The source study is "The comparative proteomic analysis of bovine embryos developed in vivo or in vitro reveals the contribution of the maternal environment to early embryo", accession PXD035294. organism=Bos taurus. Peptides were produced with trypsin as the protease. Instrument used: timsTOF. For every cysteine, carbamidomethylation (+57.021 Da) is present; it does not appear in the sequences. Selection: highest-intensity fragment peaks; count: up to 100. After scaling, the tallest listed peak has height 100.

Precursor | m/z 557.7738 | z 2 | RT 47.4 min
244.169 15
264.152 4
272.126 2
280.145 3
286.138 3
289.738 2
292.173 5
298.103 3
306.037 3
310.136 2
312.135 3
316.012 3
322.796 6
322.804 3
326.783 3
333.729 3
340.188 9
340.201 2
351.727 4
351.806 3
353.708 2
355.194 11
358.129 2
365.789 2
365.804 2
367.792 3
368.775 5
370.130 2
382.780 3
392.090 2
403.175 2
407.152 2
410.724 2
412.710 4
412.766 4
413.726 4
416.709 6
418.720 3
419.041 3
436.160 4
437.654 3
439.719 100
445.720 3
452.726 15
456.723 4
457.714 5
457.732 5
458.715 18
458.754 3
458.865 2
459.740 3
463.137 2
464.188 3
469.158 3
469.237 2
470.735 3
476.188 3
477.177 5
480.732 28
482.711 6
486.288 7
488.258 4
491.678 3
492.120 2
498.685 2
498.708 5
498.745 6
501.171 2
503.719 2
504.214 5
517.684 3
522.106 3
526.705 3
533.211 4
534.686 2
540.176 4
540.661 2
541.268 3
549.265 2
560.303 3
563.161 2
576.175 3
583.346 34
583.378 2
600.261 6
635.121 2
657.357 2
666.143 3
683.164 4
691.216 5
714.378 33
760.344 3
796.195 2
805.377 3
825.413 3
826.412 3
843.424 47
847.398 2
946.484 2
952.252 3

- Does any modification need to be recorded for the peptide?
  No modification to report.

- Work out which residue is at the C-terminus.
  K = lysine.

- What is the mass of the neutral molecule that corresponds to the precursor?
  Neutral mass = 2 × (m/z − 1.00728) = 1113.533 Da.

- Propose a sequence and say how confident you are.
  DGVEMPLEPK 0.99

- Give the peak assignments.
  * 244.169 = y2
* 486.288 = y4
* 583.346 = y5
* 292.173 = y5^2+
* 714.378 = y6
* 843.424 = y7
* 272.126 = b3
* 355.194 = y3-18
* 825.413 = y7-18
* 826.412 = y7-17
* 549.265 = parent-17^2+
* 286.138 = int GVE